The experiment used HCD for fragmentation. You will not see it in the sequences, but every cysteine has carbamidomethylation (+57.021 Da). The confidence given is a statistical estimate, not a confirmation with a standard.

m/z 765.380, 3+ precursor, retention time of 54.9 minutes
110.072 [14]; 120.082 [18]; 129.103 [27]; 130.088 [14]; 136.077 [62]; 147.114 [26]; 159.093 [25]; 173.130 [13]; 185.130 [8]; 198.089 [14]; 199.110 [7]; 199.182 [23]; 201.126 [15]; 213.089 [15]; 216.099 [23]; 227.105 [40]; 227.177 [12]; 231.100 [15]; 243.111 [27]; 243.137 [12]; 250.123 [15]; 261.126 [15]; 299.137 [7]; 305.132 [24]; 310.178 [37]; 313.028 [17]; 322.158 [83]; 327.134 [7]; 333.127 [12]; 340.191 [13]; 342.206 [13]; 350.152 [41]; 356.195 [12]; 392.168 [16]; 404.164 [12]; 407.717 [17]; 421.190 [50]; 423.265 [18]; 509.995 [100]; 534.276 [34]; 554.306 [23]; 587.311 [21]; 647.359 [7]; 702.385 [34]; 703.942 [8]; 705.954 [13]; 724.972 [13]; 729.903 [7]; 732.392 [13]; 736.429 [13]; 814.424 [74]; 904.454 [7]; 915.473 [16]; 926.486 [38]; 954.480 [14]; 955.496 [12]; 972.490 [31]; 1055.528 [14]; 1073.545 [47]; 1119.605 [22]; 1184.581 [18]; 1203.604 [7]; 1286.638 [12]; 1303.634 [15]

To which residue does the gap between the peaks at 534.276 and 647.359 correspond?
A difference of 113.083 is observed; it matches leucine or isoleucine (L/I), residue mass 113.084.

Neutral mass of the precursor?
The calculation (m/z − 1.00728) × 3 returns 2293.118 Da.

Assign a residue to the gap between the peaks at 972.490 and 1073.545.
The separation is 101.055, consistent with threonine (T) at residue mass 101.048.

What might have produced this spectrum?
WYAIIESQTETGTPYMLYK (99%)

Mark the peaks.
147.114 [y1+ +K] | 310.178 [y2+ +Y] | 423.265 [y3+ +L] | 554.306 [y4+ +M] | 814.424 [y6+ +PY] | 407.717 [y6++] | 915.473 [y7+ +T] | 972.490 [y8+ +G] | 1073.545 [y9+ +T] | 1303.634 [y11+ +TE] | 350.152 [b2+ +WY] | 421.190 [b3+ +A] | 534.276 [b4+ +I] | 647.359 [b5+ +I] | 129.103 [y1-H2O+] | 130.088 [y1-NH3+] | 954.480 [y8-H2O+] | 1055.528 [y9-H2O+] | 1184.581 [y10-H2O+] | 322.158 [a2+] | 185.130 [int(AI)] | 198.089 [int(SQ-H2O)] | 199.110 [int(TP)] | 199.182 [int(II-CO)] | 213.089 [int(TE-H2O)] | 216.099 [int(SQ)] | 227.177 [int(II)] | 231.100 [int(TE)] | 243.137 [int(IE)] | 261.126 [int(PY)] | 392.168 [int(PYM)] | 136.077 [imm(Y)] | 159.093 [imm(W)]

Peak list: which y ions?
y1, y2, y3, y4, y6, y7, y8, y9 and y11.

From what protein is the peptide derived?
Ribonucleoside-diphosphate reductase large subunit (RRM1, P23921), residues 390 to 408.

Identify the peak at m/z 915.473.
You are looking at y7+ at m/z 915.473, which corresponds to the last 7 residues (TPYMLYK), charge 1+.

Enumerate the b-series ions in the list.
b2, b3, b4 and b5.